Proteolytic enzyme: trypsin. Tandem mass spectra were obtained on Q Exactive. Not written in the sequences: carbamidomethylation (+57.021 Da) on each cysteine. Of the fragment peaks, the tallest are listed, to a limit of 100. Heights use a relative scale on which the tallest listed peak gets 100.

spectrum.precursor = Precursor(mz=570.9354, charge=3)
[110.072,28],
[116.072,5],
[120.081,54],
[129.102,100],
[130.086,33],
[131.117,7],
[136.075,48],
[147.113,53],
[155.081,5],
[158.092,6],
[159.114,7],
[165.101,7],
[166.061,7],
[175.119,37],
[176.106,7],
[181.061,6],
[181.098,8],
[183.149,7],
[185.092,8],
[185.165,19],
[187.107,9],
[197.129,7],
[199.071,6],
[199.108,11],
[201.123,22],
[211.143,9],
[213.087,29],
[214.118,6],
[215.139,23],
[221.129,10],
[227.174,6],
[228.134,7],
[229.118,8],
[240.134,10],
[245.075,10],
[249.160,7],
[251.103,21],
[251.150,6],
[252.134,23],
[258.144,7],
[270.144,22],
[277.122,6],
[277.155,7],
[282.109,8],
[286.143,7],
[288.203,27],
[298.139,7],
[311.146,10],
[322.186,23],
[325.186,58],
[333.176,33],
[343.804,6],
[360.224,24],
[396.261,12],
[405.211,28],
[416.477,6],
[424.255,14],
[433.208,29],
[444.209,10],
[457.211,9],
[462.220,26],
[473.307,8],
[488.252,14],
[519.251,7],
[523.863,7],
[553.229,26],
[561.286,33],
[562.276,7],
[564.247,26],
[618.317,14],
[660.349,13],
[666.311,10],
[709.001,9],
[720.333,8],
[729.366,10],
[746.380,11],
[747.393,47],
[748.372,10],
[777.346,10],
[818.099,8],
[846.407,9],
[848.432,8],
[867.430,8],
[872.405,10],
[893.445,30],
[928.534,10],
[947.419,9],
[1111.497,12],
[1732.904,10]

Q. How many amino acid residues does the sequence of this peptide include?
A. Number of residues: 16.

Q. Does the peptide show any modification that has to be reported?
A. No.

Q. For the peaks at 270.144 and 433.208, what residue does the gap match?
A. A difference of 163.064 is observed; it matches tyrosine (Y), residue mass 163.063.

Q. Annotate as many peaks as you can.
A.
mz,ion
147.11,y1
333.18,y3
462.22,y4
561.29,y5
660.35,y6
747.39,y7
848.43,y8
199.11,b2
270.14,b3
433.21,b4
564.25,b5
129.10,y1-H2O
130.09,y1-NH3
258.14,y2-H2O
444.21,y4-H2O
729.37,y7-H2O
181.10,b2-H2O
252.13,b3-H2O
405.21,a4
136.08,imm Y

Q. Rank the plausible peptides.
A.
  PTAYMPDSTSVVEGEK (prob. 0.99)

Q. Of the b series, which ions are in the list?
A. b2, b3, b4 and b5.

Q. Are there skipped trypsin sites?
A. It has none.

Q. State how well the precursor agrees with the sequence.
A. Taking 570.9345 as the calculated m/z, the error equals +1.5 ppm.